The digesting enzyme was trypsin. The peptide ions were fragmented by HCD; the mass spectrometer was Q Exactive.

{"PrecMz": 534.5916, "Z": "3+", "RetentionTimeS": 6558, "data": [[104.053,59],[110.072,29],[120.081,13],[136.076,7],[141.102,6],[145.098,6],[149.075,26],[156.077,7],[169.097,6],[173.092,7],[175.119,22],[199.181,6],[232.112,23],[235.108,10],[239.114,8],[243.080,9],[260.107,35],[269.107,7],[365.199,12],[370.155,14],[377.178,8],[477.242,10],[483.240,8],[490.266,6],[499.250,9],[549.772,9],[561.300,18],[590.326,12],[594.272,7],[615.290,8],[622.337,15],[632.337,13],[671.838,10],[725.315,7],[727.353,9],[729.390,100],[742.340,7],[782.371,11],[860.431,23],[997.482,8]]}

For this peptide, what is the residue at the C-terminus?
Arginine (R)

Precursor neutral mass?
M = (m/z − 1.00728) × 3 = 1600.753 Da.

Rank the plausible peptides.
MQIMTHMPAAISDR
Assignment confidence: confident, 99%

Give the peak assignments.
175.119 is y1; 377.178 is y3; 490.266 is y4; 561.300 is y5; 632.337 is y6; 729.390 is y7; 365.199 is y7²⁺; 860.431 is y8; 997.482 is y9; 499.250 is y9²⁺; 549.772 is y10²⁺; 615.290 is y11²⁺; 671.838 is y12²⁺; 260.107 is b2; 742.340 is b6; 727.353 is y13-NH3²⁺; 243.080 is b2-NH3; 725.315 is b6-NH3; 232.112 is a2; 141.102 is PA-CO internal; 169.097 is PA internal; 239.114 is TH internal; 269.107 is HM internal; 370.155 is MTH internal; 483.240 is IMTH internal; 104.053 is Imm-M; 110.072 is Imm-H

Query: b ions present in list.
b2 and b6.

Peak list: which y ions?
y1, y3, y4, y5, y6, y7, y8, y9, y10, y11 and y12.